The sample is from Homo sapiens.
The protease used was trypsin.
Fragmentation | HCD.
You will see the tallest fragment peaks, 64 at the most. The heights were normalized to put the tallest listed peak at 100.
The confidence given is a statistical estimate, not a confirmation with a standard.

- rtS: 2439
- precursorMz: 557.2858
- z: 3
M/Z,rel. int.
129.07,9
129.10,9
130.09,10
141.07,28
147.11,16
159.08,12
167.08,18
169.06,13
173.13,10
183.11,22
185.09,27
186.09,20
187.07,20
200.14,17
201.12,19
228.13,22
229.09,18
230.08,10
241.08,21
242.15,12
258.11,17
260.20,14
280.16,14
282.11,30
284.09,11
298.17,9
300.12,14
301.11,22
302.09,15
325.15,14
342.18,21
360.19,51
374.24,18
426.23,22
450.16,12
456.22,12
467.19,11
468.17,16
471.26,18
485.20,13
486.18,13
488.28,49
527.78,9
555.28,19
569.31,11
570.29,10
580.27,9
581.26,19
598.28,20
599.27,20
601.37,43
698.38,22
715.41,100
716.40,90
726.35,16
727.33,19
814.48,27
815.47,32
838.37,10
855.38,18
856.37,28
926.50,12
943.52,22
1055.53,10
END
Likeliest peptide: ANDPSLQ[+0.9840]EVNLNNIK
Estimated confidence: 80%
Runners-up: ANDPSLQEVN[+0.9840]LNNIK 15%
Protein match: Tropomodulin-2 (TMOD2, Q9NZR1); Position in protein: 194-208
Peak labels under the best match:
147.11  y1
260.20  y2
374.24  y3
488.28  y4
601.37  y5
715.41  y6
814.48  y7
943.52  y8
186.09  b2
301.11  b3
485.20  b5
598.28  b6
727.33  b7
856.37  b8
129.10  y1-H2O
130.09  y1-NH3
471.26  y4-NH3
698.38  y6-NH3
926.50  y8-NH3
1055.53  y9-NH3
527.78  y9-H2O(2+)
169.06  b2-NH3
284.09  b3-NH3
467.19  b5-H2O
468.17  b5-NH3
580.27  b6-H2O
581.26  b6-NH3
570.29  a6
167.08  int. PS-H2O
173.13  int. SL-CO
183.11  int. SL-H2O
185.09  int. PS
200.14  int. NL-CO
201.12  int. SL
228.13  int. NL
229.09  int. NN
230.08  int. ND
280.16  int. PSL-H2O
282.11  int. DPS-H2O
298.17  int. PSL
300.12  int. DPS
342.18  int. NLN
456.22  int. NLNN